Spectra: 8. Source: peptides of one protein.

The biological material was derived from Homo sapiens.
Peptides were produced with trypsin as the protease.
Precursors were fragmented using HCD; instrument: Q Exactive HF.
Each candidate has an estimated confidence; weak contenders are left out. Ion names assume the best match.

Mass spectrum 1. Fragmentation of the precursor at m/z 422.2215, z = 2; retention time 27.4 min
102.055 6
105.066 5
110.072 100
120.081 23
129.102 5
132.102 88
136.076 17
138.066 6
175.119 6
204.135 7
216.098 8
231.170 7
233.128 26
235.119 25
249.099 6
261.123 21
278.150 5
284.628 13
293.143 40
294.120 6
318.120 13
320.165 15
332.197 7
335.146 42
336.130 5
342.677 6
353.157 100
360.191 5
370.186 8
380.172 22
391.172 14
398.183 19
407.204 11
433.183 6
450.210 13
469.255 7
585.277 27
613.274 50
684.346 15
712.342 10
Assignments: {"y1": 132.102, "y2": 231.170, "b2": 216.098, "b3": 353.157, "b4": 450.210, "b5": 613.274, "b6": 712.342, "b3-18": 335.146, "b3-17": 336.130, "b4-17": 433.183, "a5": 585.277, "a6": 684.346, "int PY-28": 233.128, "int HP": 235.119, "int PY": 261.123, "int PYV": 360.191, "int HPY": 398.183, "imm(H)": 110.072, "imm(Y)": 136.076}
Suggested sequence: SQHPYVL 0.95

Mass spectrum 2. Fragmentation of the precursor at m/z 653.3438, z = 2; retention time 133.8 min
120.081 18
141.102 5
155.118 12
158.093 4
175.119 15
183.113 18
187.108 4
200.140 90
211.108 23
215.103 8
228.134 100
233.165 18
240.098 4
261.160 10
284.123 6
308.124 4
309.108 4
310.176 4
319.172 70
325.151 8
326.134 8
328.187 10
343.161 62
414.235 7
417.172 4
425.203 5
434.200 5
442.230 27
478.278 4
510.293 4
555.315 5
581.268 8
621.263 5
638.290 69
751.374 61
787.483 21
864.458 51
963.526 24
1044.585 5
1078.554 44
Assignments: {"y1": 175.119, "y3": 319.172, "y4": 434.200, "y5": 581.268, "y6": 638.290, "y7": 751.374, "y8": 864.458, "y9": 963.526, "y10": 1078.554, "b2": 228.134, "b3": 343.161, "b4": 442.230, "b5": 555.315, "y1-17": 158.093, "y4-17": 417.172, "y6-17": 621.263, "b2-17": 211.108, "b3-18": 325.151, "b3-17": 326.134, "b4-17": 425.203, "a2": 200.140, "a4": 414.235, "int DV-28": 187.108, "int DV": 215.103, "int LDV": 328.187, "imm(F)": 120.081}
Suggested sequence: NLDVILGFDGSR 0.99

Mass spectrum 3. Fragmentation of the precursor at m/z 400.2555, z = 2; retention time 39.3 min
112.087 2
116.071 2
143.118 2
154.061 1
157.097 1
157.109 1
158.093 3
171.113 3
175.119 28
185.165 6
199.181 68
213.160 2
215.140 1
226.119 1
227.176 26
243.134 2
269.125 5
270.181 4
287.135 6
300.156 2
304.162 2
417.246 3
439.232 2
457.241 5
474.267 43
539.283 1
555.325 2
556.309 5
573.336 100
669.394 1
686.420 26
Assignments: {"y1": 175.119, "y2": 304.162, "y3": 417.246, "y4": 474.267, "y5": 573.336, "y6": 686.420, "b2": 227.176, "y1-18": 157.109, "y1-17": 158.093, "y2-17": 287.135, "y4-17": 457.241, "y5-18": 555.325, "y5-17": 556.309, "y6-17": 669.394, "a2": 199.181, "int GL-28": 143.118, "int VG": 157.097, "int GL": 171.113, "int LV-28": 185.165, "int LV": 213.160, "int LE-28": 215.140, "int LE": 243.134, "int LVG": 270.181, "int GLE": 300.156, "imm(R-17)": 112.087}
Suggested sequence: ILVGLER 0.99

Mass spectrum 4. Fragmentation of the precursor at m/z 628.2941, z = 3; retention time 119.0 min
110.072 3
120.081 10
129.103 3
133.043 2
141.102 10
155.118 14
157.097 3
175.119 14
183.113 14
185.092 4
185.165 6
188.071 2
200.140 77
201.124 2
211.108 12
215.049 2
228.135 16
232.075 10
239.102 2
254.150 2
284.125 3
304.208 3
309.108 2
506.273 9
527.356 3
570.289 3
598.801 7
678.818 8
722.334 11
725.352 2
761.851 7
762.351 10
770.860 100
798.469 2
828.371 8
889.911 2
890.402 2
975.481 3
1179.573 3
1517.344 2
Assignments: {"y1": 175.119, "y4": 506.273, "y9^2": 570.289, "y10^2": 598.801, "y11^2": 678.818, "y12^2": 722.334, "y13^2": 770.860, "y14^2": 828.371, "b2": 228.135, "y8-17": 975.481, "y10-17": 1179.573, "y13-18^2": 761.851, "y13-17^2": 762.351, "b2-17": 211.108, "a2": 200.140, "int PS-28": 157.097, "int PS": 185.092, "imm(F)": 120.081, "imm(C(cam))": 133.043}
Suggested sequence: NIDPSC[+57.0215]GFGSWRPSFR 0.99

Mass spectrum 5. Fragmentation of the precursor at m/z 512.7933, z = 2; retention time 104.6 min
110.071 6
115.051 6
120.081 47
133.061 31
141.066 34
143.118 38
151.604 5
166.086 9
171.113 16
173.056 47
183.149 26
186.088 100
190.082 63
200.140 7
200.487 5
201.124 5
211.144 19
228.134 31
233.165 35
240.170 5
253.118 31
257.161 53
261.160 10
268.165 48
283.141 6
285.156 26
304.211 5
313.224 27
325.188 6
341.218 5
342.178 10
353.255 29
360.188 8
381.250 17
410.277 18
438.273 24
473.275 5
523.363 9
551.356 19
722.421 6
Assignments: {"y1": 133.061, "y2": 190.082, "y4": 360.188, "y5": 473.275, "b2": 115.051, "b3": 186.088, "b4": 285.156, "b9": 722.421, "y2-17": 173.056, "y4-18": 342.178, "a4": 257.161, "int GAV": 228.134, "int AVP": 268.165, "int GAVP": 325.188, "int IGIG": 341.218, "int AVPI": 381.250, "int PIGIG": 438.273, "int PIGIGI": 551.356}
Suggested sequence: GGAVPIGIGIGN 0.99

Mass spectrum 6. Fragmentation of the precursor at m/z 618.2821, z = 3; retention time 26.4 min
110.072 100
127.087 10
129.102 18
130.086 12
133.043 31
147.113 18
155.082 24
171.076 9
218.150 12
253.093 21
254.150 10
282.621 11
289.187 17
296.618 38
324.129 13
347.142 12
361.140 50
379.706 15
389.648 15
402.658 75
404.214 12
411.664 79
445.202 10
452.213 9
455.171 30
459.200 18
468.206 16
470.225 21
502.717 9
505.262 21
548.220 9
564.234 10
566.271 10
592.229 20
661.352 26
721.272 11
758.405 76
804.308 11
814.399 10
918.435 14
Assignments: {"y1": 147.113, "y2": 218.150, "y3": 289.187, "y4": 404.214, "y5": 505.262, "y7": 661.352, "y8": 758.405, "y8^2": 379.706, "y9": 918.435, "b2": 253.093, "b3": 324.129, "b4": 455.171, "b5": 592.229, "b5^2": 296.618, "b6": 721.272, "b6^2": 361.140, "b7^2": 411.664, "b8^2": 468.206, "b9^2": 548.220, "y1-18": 129.102, "y1-17": 130.086, "b7-18": 804.308, "b7-18^2": 402.658, "b8-18^2": 459.200, "a5": 564.234, "int PG-28": 127.087, "int PG": 155.082, "int PGV": 254.150, "int PGVTD": 470.225, "imm(H)": 110.072, "imm(C(cam))": 133.043}
Suggested sequence: HDAMHETLC[+57.0215]PGVTDAAK 0.99

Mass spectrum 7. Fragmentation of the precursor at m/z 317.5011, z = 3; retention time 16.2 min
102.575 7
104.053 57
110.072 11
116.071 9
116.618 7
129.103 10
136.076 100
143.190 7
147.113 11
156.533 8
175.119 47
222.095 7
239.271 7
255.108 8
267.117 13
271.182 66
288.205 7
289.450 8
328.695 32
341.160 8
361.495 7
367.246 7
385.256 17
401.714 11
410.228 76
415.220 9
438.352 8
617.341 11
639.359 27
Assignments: {"y1": 175.119, "y2": 288.205, "y3": 385.256, "y4^2": 271.182, "y5^2": 328.695, "y6^2": 410.228, "y3-18": 367.246, "y5-17": 639.359, "y6-17^2": 401.714, "a2": 267.117, "imm(M)": 104.053, "imm(Y)": 136.076}
Suggested sequence: MYDRPLR 0.99

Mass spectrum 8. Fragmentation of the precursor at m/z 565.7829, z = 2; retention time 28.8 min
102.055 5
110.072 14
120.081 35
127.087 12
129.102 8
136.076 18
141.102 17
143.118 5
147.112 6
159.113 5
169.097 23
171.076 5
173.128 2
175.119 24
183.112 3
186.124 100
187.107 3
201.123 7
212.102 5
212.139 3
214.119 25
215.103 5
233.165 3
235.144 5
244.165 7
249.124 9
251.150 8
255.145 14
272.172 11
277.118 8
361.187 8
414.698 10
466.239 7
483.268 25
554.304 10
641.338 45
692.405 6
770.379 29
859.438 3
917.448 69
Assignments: {"y1": 175.119, "y2": 272.172, "y4": 483.268, "y5": 554.304, "y6": 641.338, "y7": 770.379, "y8": 917.448, "b2": 214.119, "b3": 361.187, "y2-17": 255.145, "y4-17": 466.239, "a2": 186.124, "int AP-28": 141.102, "int AP": 169.097, "int PN": 212.102, "int FE-28": 249.124, "int FE": 277.118, "imm(E)": 102.055, "imm(F)": 120.081}
Suggested sequence: NVFESAPNPR 0.99

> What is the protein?
Collagen alpha-3(VI) chain (COL6A3, P12111).